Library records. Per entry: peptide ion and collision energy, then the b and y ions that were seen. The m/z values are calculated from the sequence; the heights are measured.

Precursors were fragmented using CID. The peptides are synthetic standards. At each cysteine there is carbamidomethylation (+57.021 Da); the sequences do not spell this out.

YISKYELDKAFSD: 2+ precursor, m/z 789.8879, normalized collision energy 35
221.0768 1 y2
277.1547 13 b2
364.1867 8 b3
368.1452 11 y3
439.1823 4 y4
462.7191 6 y8(2+)
492.2816 12 b4
544.2507 3 y9(2+)
567.2773 45 y5
570.8004 4 b9(2+)
606.3190 11 b10(2+)
608.2982 19 y10(2+)
651.8143 100 y11(2+)
655.3450 26 b5
679.8531 87 b11(2+)
682.3043 40 y6
708.3563 15 y12(2+)
723.3692 24 b12(2+)
795.3883 9 y7
897.4716 30 b7
924.4309 42 y8
1012.4986 57 b8
1087.4943 97 y9
1140.5935 36 b9
1211.6306 38 b10
1215.5892 11 y10
1302.6212 40 y11
1358.6991 15 b11

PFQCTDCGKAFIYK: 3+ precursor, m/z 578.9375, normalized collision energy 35
245.1284 26 b2
310.1761 10 y2
373.1870 17 b3
385.2340 3 y6(2+)
413.7447 4 y7(2+)
423.2602 3 y3
493.7600 87 y8(2+)
533.2177 10 b4
547.7233 7 b9(2+)
551.2735 24 y9(2+)
570.3286 67 y4
583.2419 1 b10(2+)
601.7974 12 y10(2+)
634.2654 4 b5
641.3657 17 y5
656.7761 3 b11(2+)
681.8127 64 y11(2+)
713.3181 8 b12(2+)
745.8420 100 y12(2+)
749.2923 30 b6
769.4607 3 y6
794.8498 2 b13(2+)
819.3762 83 y13(2+)
826.4822 9 y7
909.3229 7 b7
966.3444 3 b8
986.5128 4 y8
1094.4393 1 b9
1165.4764 1 b10

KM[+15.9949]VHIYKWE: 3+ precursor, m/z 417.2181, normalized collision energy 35
148.0604 14 y1
256.6361 14 b4(2+)
313.1782 11 b5(2+)
334.1397 12 y2
369.6947 100 y5(2+)
375.2061 4 b3
394.7098 4 b6(2+)
438.2242 7 y6(2+)
458.7573 4 b7(2+)
462.2347 18 y3
487.7584 16 y7(2+)
512.2650 49 b4
551.7969 30 b8(2+)
561.2761 40 y8(2+)
625.2980 75 y4
738.3821 19 y5
788.4124 4 b6
875.4410 2 y6

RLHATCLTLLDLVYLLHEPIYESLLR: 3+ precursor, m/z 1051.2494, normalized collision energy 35
407.2514 1 b3
477.2529 4 b8(2+)
478.2885 2 b4
488.3191 6 y4
533.7949 6 b9(2+)
579.3362 1 b5
590.3370 6 b10(2+)
617.3617 2 y5
628.8353 5 y10(2+)
647.8505 79 b11(2+)
685.3774 5 y11(2+)
704.3925 45 b12(2+)
739.3668 6 b6
741.9194 4 y12(2+)
753.9267 51 b13(2+)
780.4250 5 y6
823.4510 6 y13(2+)
835.4584 50 b14(2+)
852.4509 5 b7
872.9852 3 y14(2+)
892.0004 45 b15(2+)
893.5091 17 y7
929.5273 13 y15(2+)
948.5424 36 b16(2+)
953.4985 3 b8
987.0408 2 y16(2+)
990.5618 100 y8
1017.0719 29 b17(2+)
1066.5826 5 b9
1081.5931 59 b18(2+)
1119.6045 57 y9
1150.6487 2 y19(2+)
1179.6666 3 b10
1186.6616 6 b20(2+)
1256.6633 81 y10
1268.1932 3 b21(2+)
1294.6936 16 b11
1332.7146 10 b22(2+)
1369.7474 29 y11
1407.7777 4 b12
1432.7726 3 b24(2+)
1441.7778 2 y24(2+)
1482.8315 13 y12
1489.3146 4 b25(2+)
1498.3199 13 y25(2+)
1506.8461 9 b13
1645.8948 10 y13
1669.9094 6 b14
1744.9633 2 y14
1782.9935 6 b15
1896.0775 15 b16

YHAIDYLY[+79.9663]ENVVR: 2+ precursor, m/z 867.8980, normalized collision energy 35
274.1874 4 y2
301.1295 50 b2
372.1666 42 b3
373.2558 13 y3
430.1891 2 y6(2+)
485.2507 16 b4
486.7311 4 y7(2+)
487.2987 11 y4
600.2776 39 b5
616.3413 16 y5
624.7523 1 b9(2+)
625.7763 2 y9(2+)
682.3183 3 y10(2+)
717.8369 5 y11(2+)
731.3079 3 b11(2+)
763.3409 26 b6
780.8422 4 b12(2+)
786.3663 40 y12(2+)
859.3710 74 y6
876.4250 13 b7
972.4550 37 y7
1119.4547 12 b8
1135.5183 84 y8
1248.4973 9 b9
1250.5453 87 y9
1362.5402 8 b10
1363.6294 53 y10
1434.6665 100 y11
1461.6086 7 b11
1560.6770 15 b12

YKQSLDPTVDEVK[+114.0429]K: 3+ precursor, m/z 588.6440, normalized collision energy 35
244.6632 2 y3(2+)
292.1656 15 b2
366.6980 6 y5(2+)
368.1872 5 b6(2+)
389.2507 16 y2
416.2322 18 y6(2+)
420.2242 6 b3
466.7560 1 y7(2+)
467.2375 12 b8(2+)
488.3191 24 y3
515.2824 100 y8(2+)
516.7717 26 b9(2+)
572.7958 31 y9(2+)
574.2852 15 b10(2+)
617.3617 19 y4
620.3402 19 b5
629.3379 6 y10(2+)
638.8064 10 b11(2+)
672.8539 7 y11(2+)
688.3406 5 b12(2+)
732.3887 89 y5
735.3672 70 b6
736.8832 38 y12(2+)
800.9307 5 y13(2+)
809.4096 26 b13(2+)
831.4570 18 y6
832.4199 10 b7
932.5048 5 y7
933.4677 13 b8
1029.5575 4 y8
1032.5360 4 b9
1147.5630 1 b10

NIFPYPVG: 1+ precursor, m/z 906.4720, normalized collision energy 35
272.1605 16 y3
375.2027 15 b3
435.2238 3 y4
472.2554 3 b4
532.2766 100 y5
635.3188 23 b5
679.3450 46 y6
732.3715 3 b6
792.4291 2 y7
831.4399 49 b7

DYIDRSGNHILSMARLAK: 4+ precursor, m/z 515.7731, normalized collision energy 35
279.0975 6 b2
279.6897 1 y5(2+)
380.5621 5 y10(3+)
388.7260 4 y7(2+)
391.1879 8 b10(3+)
392.1816 2 b3
404.1852 1 b7(2+)
428.8826 1 b11(3+)
437.5836 1 y12(3+)
445.2680 20 y8(2+)
457.8932 4 b12(3+)
466.5942 2 y13(3+)
487.3351 44 y4
501.8101 12 y9(2+)
507.2086 32 b4
529.7361 13 b9(2+)
556.9703 25 y15(3+)
558.3722 3 y5
570.3395 3 y10(2+)
577.2861 5 b15(3+)
586.2782 8 b10(2+)
594.6650 100 y16(3+)
614.9808 5 b16(3+)
627.3610 2 y11(2+)
638.6599 17 b17(3+)
642.8202 7 b11(2+)
649.0194 4 y17(3+)
655.8717 1 y12(2+)
663.3097 2 b5
689.4127 4 y6
699.3878 3 y13(2+)
776.4447 8 y7
777.4383 3 y14(2+)
787.3750 1 b14(2+)
889.5288 7 y8
921.4061 3 b8
921.9676 2 b16(2+)

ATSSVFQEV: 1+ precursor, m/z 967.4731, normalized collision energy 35
375.1874 7 y3
446.2245 7 b5
522.2559 30 y4
593.2930 8 b6
621.3243 4 y5
708.3563 5 y6
721.3515 30 b7
795.3883 9 y7
850.3941 100 b8
896.4360 2 y8

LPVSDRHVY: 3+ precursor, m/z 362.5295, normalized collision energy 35
182.0812 3 y1
211.1441 2 b2
281.1496 2 y2
287.6584 2 y4(2+)
388.6879 2 y6(2+)
403.2194 4 b7(2+)
438.2221 16 y7(2+)
452.7536 7 b8(2+)
486.7485 100 y8(2+)
776.3686 1 y6

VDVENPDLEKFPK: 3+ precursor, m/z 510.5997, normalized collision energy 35
215.1026 10 b2
314.1711 2 b3
487.2713 4 y8(2+)
544.2928 8 y9(2+)
608.8140 29 y10(2+)
658.3483 100 y11(2+)
715.8618 47 y12(2+)

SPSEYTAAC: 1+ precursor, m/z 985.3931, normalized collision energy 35
401.1667 3 b4
422.1704 4 y4
564.2300 16 b5
585.2337 11 y5
665.2777 19 b6
714.2763 4 y6
736.3148 50 b7
801.3083 4 y7
807.3519 100 b8
898.3611 1 y8

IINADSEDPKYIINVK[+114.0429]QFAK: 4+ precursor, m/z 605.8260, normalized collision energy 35
227.1754 3 b2
474.7667 2 y7(2+)
493.2769 1 y4
521.6400 11 y12(3+)
623.8011 1 b11(2+)
632.0071 2 y15(3+)
670.3495 3 y16(3+)
680.3432 1 b12(2+)
694.0285 9 y17(3+)
732.0428 100 y18(3+)
735.4148 3 y5
736.8852 2 b13(2+)
781.9563 1 y12(2+)
793.9067 2 b14(2+)
858.3840 2 b8
948.5261 2 y7
1005.0206 4 y16(2+)

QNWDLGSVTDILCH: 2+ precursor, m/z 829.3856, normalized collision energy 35
243.1088 2 b2
316.1074 7 y2
429.1881 31 b3
472.7289 3 y8(2+)
542.2755 21 y4
544.2150 28 b4
557.7817 4 y10(2+)
615.2952 3 y11(2+)
657.3025 38 y5
708.3348 10 y12(2+)
714.3206 11 b6
758.3502 68 y6
765.3563 12 y13(2+)
801.3526 90 b7
857.4186 27 y7
900.4210 16 b8
944.4506 25 y8
1001.4687 100 b9
1114.5562 28 y10
1116.4956 16 b10
1229.5797 28 y11
1342.6637 2 b12
1415.6624 10 y12
1502.6945 4 b13